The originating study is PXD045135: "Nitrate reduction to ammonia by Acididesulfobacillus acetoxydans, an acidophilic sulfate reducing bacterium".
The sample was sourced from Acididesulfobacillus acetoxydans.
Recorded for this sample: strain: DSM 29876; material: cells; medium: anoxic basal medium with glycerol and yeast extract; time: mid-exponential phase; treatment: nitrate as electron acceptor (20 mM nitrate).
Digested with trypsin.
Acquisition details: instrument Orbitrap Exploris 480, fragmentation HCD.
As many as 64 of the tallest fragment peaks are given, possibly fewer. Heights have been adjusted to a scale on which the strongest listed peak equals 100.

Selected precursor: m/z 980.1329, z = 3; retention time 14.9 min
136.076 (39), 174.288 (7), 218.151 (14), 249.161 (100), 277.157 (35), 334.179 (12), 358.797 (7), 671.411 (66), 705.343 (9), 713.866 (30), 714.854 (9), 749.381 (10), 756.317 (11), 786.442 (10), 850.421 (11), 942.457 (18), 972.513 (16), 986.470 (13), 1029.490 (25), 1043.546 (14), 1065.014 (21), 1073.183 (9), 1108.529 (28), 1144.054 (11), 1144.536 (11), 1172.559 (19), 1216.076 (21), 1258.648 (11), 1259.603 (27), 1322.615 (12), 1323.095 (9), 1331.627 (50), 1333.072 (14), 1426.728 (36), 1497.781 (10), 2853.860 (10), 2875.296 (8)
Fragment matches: y2 = 218.151 | y6 = 671.411 | y7 = 786.442 | y9 = 972.513 | y10 = 1043.546 | y12 = 1258.648 | y14 = 1426.728 | y14 2+ = 713.866 | y15 = 1497.781 | y15 2+ = 749.381 | y20 2+ = 942.457 | y22 2+ = 1029.490 | y23 2+ = 1065.014 | y24 2+ = 1108.529 | y25 2+ = 1144.054 | y26 2+ = 1172.559 | y27 2+ = 1216.076 | y28 2+ = 1259.603 | y30 2+ = 1331.627 | b2 = 277.157 | b3 = 334.179 | y14-NH3 2+ = 705.343 | y30-H2O 2+ = 1322.615 | y30-NH3 2+ = 1323.095 | a2 = 249.161 | imm(Y) = 136.076
Call: YIGSSSGASASSGQGGSAPASQAGEDPLKDAK
Est. probability: 99%
Explained intensity: 86%
Backbone bonds with an ion: 18 of 31
From protein: ABC-type sugar transport system, periplasmic component (DEACI_0325, A0A8S0W1Q1)
Protein positions: 77-108
Measured neutral mass: 2937.377 Da
Order taken from the database: Y1-I2, G13-S17, P19-A20, S21-Q22, G24-E25, P27-D30, A31-K32